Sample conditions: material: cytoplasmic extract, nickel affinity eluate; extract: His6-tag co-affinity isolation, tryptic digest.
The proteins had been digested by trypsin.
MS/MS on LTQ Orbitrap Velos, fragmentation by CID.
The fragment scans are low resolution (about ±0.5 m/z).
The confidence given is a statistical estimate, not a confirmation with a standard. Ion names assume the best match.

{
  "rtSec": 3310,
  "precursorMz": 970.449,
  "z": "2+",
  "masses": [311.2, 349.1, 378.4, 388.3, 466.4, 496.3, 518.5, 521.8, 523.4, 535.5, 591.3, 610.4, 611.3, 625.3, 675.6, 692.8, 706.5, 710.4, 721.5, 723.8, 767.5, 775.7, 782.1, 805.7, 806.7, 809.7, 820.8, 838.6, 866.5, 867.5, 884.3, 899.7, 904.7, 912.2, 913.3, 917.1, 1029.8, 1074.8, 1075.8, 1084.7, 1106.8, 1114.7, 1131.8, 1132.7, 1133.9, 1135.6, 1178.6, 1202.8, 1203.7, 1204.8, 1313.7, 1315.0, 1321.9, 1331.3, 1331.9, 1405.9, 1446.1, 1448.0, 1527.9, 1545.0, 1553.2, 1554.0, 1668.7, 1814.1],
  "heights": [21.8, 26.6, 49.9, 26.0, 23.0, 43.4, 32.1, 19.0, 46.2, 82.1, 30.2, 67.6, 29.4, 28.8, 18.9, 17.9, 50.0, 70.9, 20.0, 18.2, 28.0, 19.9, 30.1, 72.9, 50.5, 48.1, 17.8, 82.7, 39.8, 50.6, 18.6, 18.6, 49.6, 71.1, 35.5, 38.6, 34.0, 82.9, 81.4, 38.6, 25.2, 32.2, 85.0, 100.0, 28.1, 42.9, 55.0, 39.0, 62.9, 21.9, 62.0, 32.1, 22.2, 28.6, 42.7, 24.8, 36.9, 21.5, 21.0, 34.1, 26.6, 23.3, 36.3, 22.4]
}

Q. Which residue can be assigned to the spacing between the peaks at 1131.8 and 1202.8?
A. The gap equals 71.0 and corresponds to alanine (A), which has a residue mass of 71.0.

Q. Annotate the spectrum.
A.
  388.3 y3 +NVR
  535.5 y4 +F
  805.7 y7 +NVG
  1074.8 y10 +PGD
  1131.8 y11 +G
  1202.8 y12 +A
  723.8 y14++ +DQ
  1545.0 y15 +V
  610.4 b5
  866.5 b8 +QAG
  1135.6 b11 +PGD
  1405.9 b14 +NVG
  1527.9 y15-NH3
  378.4 b3-H2O
  721.5 b6-NH3
  838.6 a8
  611.3 b5 M+1

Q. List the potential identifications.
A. HEEVDQAGPGDNVGFNVR (0.99)